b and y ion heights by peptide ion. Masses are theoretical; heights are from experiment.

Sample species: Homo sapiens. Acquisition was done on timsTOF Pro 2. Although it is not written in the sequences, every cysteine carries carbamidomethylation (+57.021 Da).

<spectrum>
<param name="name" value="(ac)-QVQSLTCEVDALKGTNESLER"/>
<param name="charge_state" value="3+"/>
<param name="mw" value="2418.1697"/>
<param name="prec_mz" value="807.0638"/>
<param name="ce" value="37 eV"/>
<msms>
<pt peak_mz="304.162" y="22" assignment="y2+"/>
<pt peak_mz="317.164" y="21" assignment="y5++"/>
<pt peak_mz="398.203" y="12" assignment="b3+"/>
<pt peak_mz="485.235" y="25" assignment="b4+"/>
<pt peak_mz="517.267" y="54" assignment="y9++"/>
<pt peak_mz="573.809" y="10" assignment="y10++"/>
<pt peak_mz="609.328" y="82" assignment="y11++"/>
<pt peak_mz="633.320" y="100" assignment="y5+"/>
<pt peak_mz="716.376" y="62" assignment="y13++"/>
<pt peak_mz="747.363" y="71" assignment="y6+"/>
<pt peak_mz="780.897" y="84" assignment="y14++"/>
<pt peak_mz="848.411" y="10" assignment="y7+"/>
<pt peak_mz="860.912" y="83" assignment="y15++"/>
<pt peak_mz="905.432" y="27" assignment="y8+"/>
<pt peak_mz="911.436" y="46" assignment="y16++"/>
<pt peak_mz="967.978" y="57" assignment="y17++"/>
<pt peak_mz="1011.494" y="43" assignment="y18++"/>
<pt peak_mz="1033.527" y="40" assignment="y9+"/>
<pt peak_mz="1058.515" y="11" assignment="b19++"/>
<pt peak_mz="1075.523" y="71" assignment="y19++"/>
<pt peak_mz="1125.057" y="48" assignment="y20++"/>
<pt peak_mz="1146.611" y="20" assignment="y10+"/>
<pt peak_mz="1217.648" y="12" assignment="y11+"/>
<pt peak_mz="1332.675" y="19" assignment="y12+"/>
<pt peak_mz="1431.744" y="24" assignment="y13+"/>
</msms>
</spectrum>

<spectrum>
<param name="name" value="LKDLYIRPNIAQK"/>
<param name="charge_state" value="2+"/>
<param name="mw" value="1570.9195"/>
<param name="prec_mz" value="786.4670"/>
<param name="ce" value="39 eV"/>
<msms>
<pt peak_mz="346.208" y="96" assignment="y3+"/>
<pt peak_mz="357.213" y="15" assignment="b3+"/>
<pt peak_mz="633.361" y="36" assignment="b5+"/>
<pt peak_mz="826.489" y="40" assignment="y7+"/>
<pt peak_mz="902.546" y="100" assignment="b7+"/>
<pt peak_mz="939.573" y="36" assignment="y8+"/>
<pt peak_mz="1102.637" y="33" assignment="y9+"/>
<pt peak_mz="1226.726" y="55" assignment="b10+"/>
<pt peak_mz="1297.763" y="36" assignment="b11+"/>
<pt peak_mz="1330.748" y="39" assignment="y11+"/>
</msms>
</spectrum>

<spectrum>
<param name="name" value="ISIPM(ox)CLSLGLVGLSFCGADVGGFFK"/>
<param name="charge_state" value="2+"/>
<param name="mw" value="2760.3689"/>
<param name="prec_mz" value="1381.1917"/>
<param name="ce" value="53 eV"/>
<msms>
<pt peak_mz="555.293" y="18" assignment="y5+"/>
<pt peak_mz="897.446" y="25" assignment="y9+"/>
<pt peak_mz="1201.632" y="16" assignment="b11+"/>
<pt peak_mz="1204.546" y="41" assignment="y11+"/>
<pt peak_mz="1300.700" y="16" assignment="b12+"/>
<pt peak_mz="1461.683" y="100" assignment="y14+"/>
</msms>
</spectrum>

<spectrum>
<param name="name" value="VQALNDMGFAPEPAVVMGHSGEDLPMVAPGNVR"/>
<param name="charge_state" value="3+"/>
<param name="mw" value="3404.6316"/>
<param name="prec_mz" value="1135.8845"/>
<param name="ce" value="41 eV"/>
<msms>
<pt peak_mz="228.134" y="10" assignment="b2+"/>
<pt peak_mz="299.171" y="50" assignment="b3+"/>
<pt peak_mz="412.255" y="59" assignment="b4+"/>
<pt peak_mz="526.298" y="42" assignment="b5+"/>
<pt peak_mz="527.297" y="33" assignment="y10++"/>
<pt peak_mz="542.305" y="54" assignment="y5+"/>
<pt peak_mz="613.342" y="28" assignment="y6+"/>
<pt peak_mz="641.325" y="100" assignment="b6+"/>
<pt peak_mz="772.366" y="49" assignment="b7+"/>
<pt peak_mz="789.888" y="32" assignment="y15++"/>
<pt peak_mz="829.387" y="51" assignment="b8+"/>
<pt peak_mz="933.453" y="10" assignment="y18++"/>
<pt peak_mz="940.503" y="38" assignment="y9+"/>
<pt peak_mz="976.456" y="65" assignment="b9+"/>
<pt peak_mz="982.971" y="27" assignment="b19++"/>
<pt peak_mz="1047.493" y="21" assignment="b10+"/>
<pt peak_mz="1053.587" y="21" assignment="y10+"/>
<pt peak_mz="1067.033" y="23" assignment="y21++"/>
<pt peak_mz="1131.554" y="62" assignment="y22++"/>
<pt peak_mz="1180.080" y="10" assignment="y23++"/>
<pt peak_mz="1215.599" y="10" assignment="y24++"/>
<pt peak_mz="1273.588" y="37" assignment="b12+"/>
<pt peak_mz="1289.133" y="29" assignment="y25++"/>
<pt peak_mz="1317.644" y="27" assignment="y26++"/>
<pt peak_mz="1383.164" y="67" assignment="y27++"/>
<pt peak_mz="1432.674" y="62" assignment="b28++"/>
<pt peak_mz="1441.710" y="50" assignment="y14+"/>
</msms>
</spectrum>

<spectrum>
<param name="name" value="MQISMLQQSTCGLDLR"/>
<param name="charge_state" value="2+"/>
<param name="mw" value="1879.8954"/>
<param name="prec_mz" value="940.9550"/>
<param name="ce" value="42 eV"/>
<msms>
<pt peak_mz="260.106" y="87" assignment="b2+"/>
<pt peak_mz="288.203" y="63" assignment="y2+"/>
<pt peak_mz="373.190" y="72" assignment="b3+"/>
<pt peak_mz="403.230" y="17" assignment="y3+"/>
<pt peak_mz="460.222" y="73" assignment="b4+"/>
<pt peak_mz="573.336" y="100" assignment="y5+"/>
<pt peak_mz="591.263" y="37" assignment="b5+"/>
<pt peak_mz="704.347" y="48" assignment="b6+"/>
<pt peak_mz="733.366" y="58" assignment="y6+"/>
<pt peak_mz="834.414" y="22" assignment="y7+"/>
<pt peak_mz="921.446" y="72" assignment="y8+"/>
<pt peak_mz="960.464" y="77" assignment="b8+"/>
<pt peak_mz="1049.504" y="17" assignment="y9+"/>
<pt peak_mz="1177.563" y="40" assignment="y10+"/>
<pt peak_mz="1290.647" y="22" assignment="y11+"/>
<pt peak_mz="1421.688" y="45" assignment="y12+"/>
<pt peak_mz="1508.720" y="22" assignment="y13+"/>
<pt peak_mz="1621.804" y="17" assignment="y14+"/>
</msms>
</spectrum>

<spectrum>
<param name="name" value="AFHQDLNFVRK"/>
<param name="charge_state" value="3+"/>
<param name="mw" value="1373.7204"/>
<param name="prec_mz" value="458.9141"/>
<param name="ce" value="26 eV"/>
<msms>
<pt peak_mz="303.214" y="25" assignment="y2+"/>
<pt peak_mz="356.172" y="27" assignment="b3+"/>
<pt peak_mz="388.742" y="63" assignment="y6++"/>
<pt peak_mz="402.282" y="39" assignment="y3+"/>
<pt peak_mz="484.230" y="40" assignment="b4+"/>
<pt peak_mz="549.351" y="94" assignment="y4+"/>
<pt peak_mz="578.815" y="51" assignment="y9++"/>
<pt peak_mz="599.257" y="100" assignment="b5+"/>
<pt peak_mz="652.349" y="27" assignment="y10++"/>
<pt peak_mz="663.394" y="70" assignment="y5+"/>
<pt peak_mz="712.341" y="35" assignment="b6+"/>
<pt peak_mz="776.478" y="62" assignment="y6+"/>
<pt peak_mz="826.384" y="83" assignment="b7+"/>
<pt peak_mz="891.505" y="21" assignment="y7+"/>
</msms>
</spectrum>

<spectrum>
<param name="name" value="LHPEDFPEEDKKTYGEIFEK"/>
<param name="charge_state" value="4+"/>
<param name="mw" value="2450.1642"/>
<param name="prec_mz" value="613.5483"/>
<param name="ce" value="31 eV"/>
<msms>
<pt peak_mz="251.150" y="57" assignment="b2+"/>
<pt peak_mz="276.155" y="50" assignment="y2+"/>
<pt peak_mz="423.224" y="57" assignment="y3+"/>
<pt peak_mz="536.308" y="44" assignment="y4+"/>
<pt peak_mz="592.273" y="100" assignment="b5+"/>
<pt peak_mz="621.840" y="12" assignment="y10++"/>
<pt peak_mz="665.350" y="27" assignment="y5+"/>
<pt peak_mz="722.372" y="30" assignment="y6+"/>
<pt peak_mz="739.341" y="63" assignment="b6+"/>
<pt peak_mz="743.875" y="12" assignment="y12++"/>
<pt peak_mz="808.396" y="95" assignment="y13++"/>
<pt peak_mz="836.394" y="24" assignment="b7+"/>
<pt peak_mz="856.923" y="36" assignment="y14++"/>
<pt peak_mz="885.435" y="30" assignment="y7+"/>
<pt peak_mz="965.436" y="13" assignment="b8+"/>
<pt peak_mz="987.970" y="53" assignment="y16++"/>
<pt peak_mz="1052.491" y="14" assignment="y17++"/>
<pt peak_mz="1114.578" y="12" assignment="y9+"/>
<pt peak_mz="1242.673" y="38" assignment="y10+"/>
</msms>
</spectrum>

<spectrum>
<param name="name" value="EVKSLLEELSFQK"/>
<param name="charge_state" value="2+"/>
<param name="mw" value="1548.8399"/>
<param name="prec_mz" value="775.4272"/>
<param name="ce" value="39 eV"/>
<msms>
<pt peak_mz="147.113" y="91" assignment="y1+"/>
<pt peak_mz="357.213" y="48" assignment="b3+"/>
<pt peak_mz="444.245" y="46" assignment="b4+"/>
<pt peak_mz="557.329" y="100" assignment="b5+"/>
<pt peak_mz="993.525" y="50" assignment="y8+"/>
<pt peak_mz="1106.609" y="83" assignment="y9+"/>
<pt peak_mz="1128.615" y="19" assignment="b10+"/>
<pt peak_mz="1193.641" y="94" assignment="y10+"/>
<pt peak_mz="1403.742" y="19" assignment="b12+"/>
</msms>
</spectrum>

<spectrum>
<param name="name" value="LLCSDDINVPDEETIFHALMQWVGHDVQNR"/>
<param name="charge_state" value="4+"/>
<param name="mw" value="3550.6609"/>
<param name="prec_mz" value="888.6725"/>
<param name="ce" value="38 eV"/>
<msms>
<pt peak_mz="227.175" y="27" assignment="b2+"/>
<pt peak_mz="387.206" y="30" assignment="b3+"/>
<pt peak_mz="413.202" y="100" assignment="y7++"/>
<pt peak_mz="462.736" y="53" assignment="y8++"/>
<pt peak_mz="516.289" y="70" assignment="y4+"/>
<pt peak_mz="589.265" y="59" assignment="b5+"/>
<pt peak_mz="619.805" y="57" assignment="y10++"/>
<pt peak_mz="685.325" y="10" assignment="y11++"/>
<pt peak_mz="704.292" y="34" assignment="b6+"/>
<pt peak_mz="817.376" y="34" assignment="b7+"/>
<pt peak_mz="825.396" y="33" assignment="y7+"/>
<pt peak_mz="845.915" y="24" assignment="y14++"/>
<pt peak_mz="931.419" y="22" assignment="b8+"/>
<pt peak_mz="1030.487" y="57" assignment="b9+"/>
<pt peak_mz="1091.036" y="11" assignment="y18++"/>
<pt peak_mz="1092.020" y="41" assignment="b19++"/>
<pt peak_mz="1155.558" y="19" assignment="y19++"/>
<pt peak_mz="1261.598" y="31" assignment="y21++"/>
<pt peak_mz="1311.132" y="54" assignment="y22++"/>
<pt peak_mz="1368.153" y="49" assignment="y23++"/>
<pt peak_mz="1369.643" y="61" assignment="y11+"/>
<pt peak_mz="1371.610" y="10" assignment="b12+"/>
<pt peak_mz="1482.727" y="10" assignment="y12+"/>
</msms>
</spectrum>

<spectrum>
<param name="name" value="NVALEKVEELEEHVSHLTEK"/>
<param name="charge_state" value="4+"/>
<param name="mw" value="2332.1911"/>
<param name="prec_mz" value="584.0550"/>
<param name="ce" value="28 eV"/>
<msms>
<pt peak_mz="276.155" y="50" assignment="y2+"/>
<pt peak_mz="285.156" y="10" assignment="b3+"/>
<pt peak_mz="377.203" y="28" assignment="y3+"/>
<pt peak_mz="475.756" y="12" assignment="y8++"/>
<pt peak_mz="490.287" y="40" assignment="y4+"/>
<pt peak_mz="540.278" y="45" assignment="y9++"/>
<pt peak_mz="604.799" y="35" assignment="y10++"/>
<pt peak_mz="714.378" y="100" assignment="y6+"/>
<pt peak_mz="790.384" y="26" assignment="y13++"/>
<pt peak_mz="813.446" y="29" assignment="y7+"/>
<pt peak_mz="839.918" y="52" assignment="y14++"/>
<pt peak_mz="968.487" y="46" assignment="y16++"/>
<pt peak_mz="1208.591" y="20" assignment="y10+"/>
</msms>
</spectrum>

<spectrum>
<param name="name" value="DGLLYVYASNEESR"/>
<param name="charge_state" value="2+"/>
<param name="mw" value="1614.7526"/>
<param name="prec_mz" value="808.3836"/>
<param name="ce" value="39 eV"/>
<msms>
<pt peak_mz="262.151" y="13" assignment="y2+"/>
<pt peak_mz="286.140" y="71" assignment="b3+"/>
<pt peak_mz="391.194" y="54" assignment="y3+"/>
<pt peak_mz="399.224" y="52" assignment="b4+"/>
<pt peak_mz="520.236" y="6" assignment="y4+"/>
<pt peak_mz="562.287" y="54" assignment="b5+"/>
<pt peak_mz="634.279" y="50" assignment="y5+"/>
<pt peak_mz="661.356" y="55" assignment="b6+"/>
<pt peak_mz="721.311" y="77" assignment="y6+"/>
<pt peak_mz="792.348" y="71" assignment="y7+"/>
<pt peak_mz="824.419" y="22" assignment="b7+"/>
<pt peak_mz="895.456" y="17" assignment="b8+"/>
<pt peak_mz="955.412" y="100" assignment="y8+"/>
<pt peak_mz="982.488" y="13" assignment="b9+"/>
<pt peak_mz="1054.480" y="55" assignment="y9+"/>
<pt peak_mz="1217.543" y="64" assignment="y10+"/>
<pt peak_mz="1225.573" y="24" assignment="b11+"/>
<pt peak_mz="1330.627" y="6" assignment="y11+"/>
<pt peak_mz="1354.616" y="18" assignment="b12+"/>
<pt peak_mz="1500.733" y="7" assignment="y13+"/>
</msms>
</spectrum>

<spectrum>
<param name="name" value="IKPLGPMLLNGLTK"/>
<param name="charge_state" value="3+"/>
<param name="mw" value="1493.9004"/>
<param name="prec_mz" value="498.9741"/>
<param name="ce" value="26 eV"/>
<msms>
<pt peak_mz="339.239" y="74" assignment="b3+"/>
<pt peak_mz="361.245" y="48" assignment="y3+"/>
<pt peak_mz="418.266" y="12" assignment="y4+"/>
<pt peak_mz="493.789" y="59" assignment="y9++"/>
<pt peak_mz="509.345" y="33" assignment="b5+"/>
<pt peak_mz="532.309" y="100" assignment="y5+"/>
<pt peak_mz="627.368" y="59" assignment="y12++"/>
<pt peak_mz="645.393" y="70" assignment="y6+"/>
<pt peak_mz="691.415" y="92" assignment="y13++"/>
<pt peak_mz="737.438" y="35" assignment="b7+"/>
<pt peak_mz="758.477" y="14" assignment="y7+"/>
<pt peak_mz="889.518" y="12" assignment="y8+"/>
<pt peak_mz="1043.592" y="28" assignment="y10+"/>
</msms>
</spectrum>

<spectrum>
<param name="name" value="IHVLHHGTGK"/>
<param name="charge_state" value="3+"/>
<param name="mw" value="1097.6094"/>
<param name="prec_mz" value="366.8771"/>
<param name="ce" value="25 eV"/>
<msms>
<pt peak_mz="250.135" y="100" assignment="y5++"/>
<pt peak_mz="251.150" y="99" assignment="b2+"/>
<pt peak_mz="305.182" y="25" assignment="y3+"/>
<pt peak_mz="318.664" y="48" assignment="y6++"/>
<pt peak_mz="350.219" y="64" assignment="b3+"/>
<pt peak_mz="362.203" y="97" assignment="y4+"/>
<pt peak_mz="424.741" y="68" assignment="y8++"/>
<pt peak_mz="463.303" y="62" assignment="b4+"/>
<pt peak_mz="499.262" y="83" assignment="y5+"/>
<pt peak_mz="636.321" y="43" assignment="y6+"/>
<pt peak_mz="749.405" y="23" assignment="y7+"/>
</msms>
</spectrum>

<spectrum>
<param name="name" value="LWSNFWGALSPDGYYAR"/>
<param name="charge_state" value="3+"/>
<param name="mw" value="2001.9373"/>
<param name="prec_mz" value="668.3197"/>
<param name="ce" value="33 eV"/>
<msms>
<pt peak_mz="572.283" y="71" assignment="y4+"/>
<pt peak_mz="629.304" y="79" assignment="y5+"/>
<pt peak_mz="744.331" y="26" assignment="y6+"/>
<pt peak_mz="841.384" y="100" assignment="y7+"/>
<pt peak_mz="928.416" y="62" assignment="y8+"/>
<pt peak_mz="962.452" y="26" assignment="b8+"/>
</msms>
</spectrum>